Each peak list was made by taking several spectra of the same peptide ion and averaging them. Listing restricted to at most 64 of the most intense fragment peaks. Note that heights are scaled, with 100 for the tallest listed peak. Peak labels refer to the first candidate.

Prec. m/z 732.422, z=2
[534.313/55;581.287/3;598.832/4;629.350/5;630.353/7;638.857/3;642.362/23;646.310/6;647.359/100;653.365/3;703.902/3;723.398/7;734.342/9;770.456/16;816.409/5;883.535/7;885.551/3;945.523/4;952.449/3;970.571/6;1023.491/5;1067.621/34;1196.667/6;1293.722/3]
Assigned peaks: 642.36 y5, 770.46 y6, 883.54 y7, 970.57 y8, 1067.62 y9, 534.31 y9^2, 1196.67 y10, 598.83 y10^2, 1293.72 y11, 647.36 y11^2, 703.90 y12^2, 581.29 b6, 723.40 prec-H2O^2
Interpretation: GLPEPSIKPIWAR
ID confidence: 99%
Molecular formula: C69H110N18O17
Explained intensity: 83%
Backbone bonds with an ion: 8 of 12

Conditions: Source species: Zea mays. Fragmentation used: CID.